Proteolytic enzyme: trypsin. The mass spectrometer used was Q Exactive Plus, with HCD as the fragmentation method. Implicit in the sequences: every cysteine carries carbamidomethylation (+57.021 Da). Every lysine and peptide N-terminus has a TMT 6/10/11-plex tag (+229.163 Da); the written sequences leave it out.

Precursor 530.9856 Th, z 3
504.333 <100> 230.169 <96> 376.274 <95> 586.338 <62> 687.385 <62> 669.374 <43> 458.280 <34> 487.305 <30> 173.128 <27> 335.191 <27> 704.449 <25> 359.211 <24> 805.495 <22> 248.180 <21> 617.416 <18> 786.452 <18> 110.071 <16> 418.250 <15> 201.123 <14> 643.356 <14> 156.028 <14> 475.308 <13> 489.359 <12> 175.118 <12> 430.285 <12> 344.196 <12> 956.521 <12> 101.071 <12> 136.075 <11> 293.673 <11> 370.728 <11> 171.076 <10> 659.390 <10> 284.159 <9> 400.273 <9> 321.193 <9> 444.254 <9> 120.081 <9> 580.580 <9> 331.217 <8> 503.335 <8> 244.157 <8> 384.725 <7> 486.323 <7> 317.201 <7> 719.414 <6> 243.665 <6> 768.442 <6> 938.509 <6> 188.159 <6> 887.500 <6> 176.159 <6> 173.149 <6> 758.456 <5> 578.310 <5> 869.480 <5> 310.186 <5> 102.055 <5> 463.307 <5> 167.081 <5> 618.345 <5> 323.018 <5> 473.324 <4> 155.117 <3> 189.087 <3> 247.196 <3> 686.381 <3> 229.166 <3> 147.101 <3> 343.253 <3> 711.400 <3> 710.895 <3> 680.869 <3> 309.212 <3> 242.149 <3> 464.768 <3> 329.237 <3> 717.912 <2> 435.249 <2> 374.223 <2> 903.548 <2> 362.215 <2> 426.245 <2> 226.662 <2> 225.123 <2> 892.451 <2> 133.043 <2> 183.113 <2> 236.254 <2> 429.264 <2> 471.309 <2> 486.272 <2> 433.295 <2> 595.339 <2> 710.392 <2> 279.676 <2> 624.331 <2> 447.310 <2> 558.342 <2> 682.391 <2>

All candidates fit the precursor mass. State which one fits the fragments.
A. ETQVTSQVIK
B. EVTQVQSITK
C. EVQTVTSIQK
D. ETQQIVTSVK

Option C, EVQTVTSIQK. Series b and y, matched ions: 4 for A, 6 for B, 12 for C and 2 for D.

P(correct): 99%
Assigned peaks:
101.071 → imm. Q
102.055 → imm. E
171.076 → int TS-H2O
173.128 → int TV-CO
183.113 → int TV-H2O
189.087 → int TS
201.123 → int TV
230.169 → tag ion
242.149 → int IQ
244.157 → y2-NH3^2
309.212 → y3^2
331.217 → a1
359.211 → b1
376.274 → y1
430.285 → a2
458.280 → b2
486.323 → y2-H2O
487.305 → y2-NH3
504.333 → y2
558.342 → a3
586.338 → b3
617.416 → y3
659.390 → a4
669.374 → b4-H2O
687.385 → b4
704.449 → y4
758.456 → a5
768.442 → b5-H2O
786.452 → b5
805.495 → y5
887.500 → b6
956.521 → b7-H2O